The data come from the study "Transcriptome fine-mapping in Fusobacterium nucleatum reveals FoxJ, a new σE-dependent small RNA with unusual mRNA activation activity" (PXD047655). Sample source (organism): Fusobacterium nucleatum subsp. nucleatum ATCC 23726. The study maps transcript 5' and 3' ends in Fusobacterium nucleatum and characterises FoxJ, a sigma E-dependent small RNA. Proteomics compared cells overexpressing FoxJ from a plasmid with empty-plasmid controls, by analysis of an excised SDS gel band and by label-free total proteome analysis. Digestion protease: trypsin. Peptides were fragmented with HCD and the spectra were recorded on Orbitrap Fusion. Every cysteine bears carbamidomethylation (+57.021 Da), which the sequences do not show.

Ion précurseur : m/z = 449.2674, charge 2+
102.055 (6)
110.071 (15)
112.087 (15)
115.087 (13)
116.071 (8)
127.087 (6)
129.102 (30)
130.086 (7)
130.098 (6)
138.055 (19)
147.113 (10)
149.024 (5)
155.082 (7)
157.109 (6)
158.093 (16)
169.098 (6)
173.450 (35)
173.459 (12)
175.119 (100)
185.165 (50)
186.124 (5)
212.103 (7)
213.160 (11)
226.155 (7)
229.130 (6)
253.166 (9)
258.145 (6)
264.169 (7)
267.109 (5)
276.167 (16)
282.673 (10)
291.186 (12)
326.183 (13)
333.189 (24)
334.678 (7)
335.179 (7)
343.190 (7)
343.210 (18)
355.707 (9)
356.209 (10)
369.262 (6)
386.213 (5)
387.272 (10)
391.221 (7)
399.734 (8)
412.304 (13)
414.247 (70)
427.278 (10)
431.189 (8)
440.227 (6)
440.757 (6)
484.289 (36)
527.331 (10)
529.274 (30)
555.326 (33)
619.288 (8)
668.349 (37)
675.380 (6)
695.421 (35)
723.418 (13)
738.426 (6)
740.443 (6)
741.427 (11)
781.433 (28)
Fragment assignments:
175.119 → y1
343.210 → y3
414.247 → y4
529.274 → y5
343.190 → y6^2+
399.734 → y7^2+
213.160 → b2
369.262 → b3
484.289 → b4
555.326 → b5
723.418 → b7
157.109 → y1-H2O
158.093 → y1-NH3
229.130 → y2-NH3
326.183 → y3-NH3
668.349 → y6-NH3
334.678 → y6-NH3^2+
781.433 → y7-NH3
391.221 → y7-NH3^2+
185.165 → a2
527.331 → a5
695.421 → a7
440.757 → prec-NH3^2+
169.098 → internal AP
440.227 → internal RDAP
112.087 → imm. R-NH3
Likeliest peptide: VLRDAPAR
Match confidence: 99%
Elemental formula: C38H68N14O11
Monoisotopic mass: 896.5192 Da
Precursor error: +1.2 ppm
Matched intensity: 59%
Backbone bonds with an ion: 6 of 7
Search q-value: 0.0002
Protein: TetR family transcriptional regulator (HMPREF0397_0081, D5RA46)
Protein's organism: Fusobacterium nucleatum
Neutral mass: 896.520 Da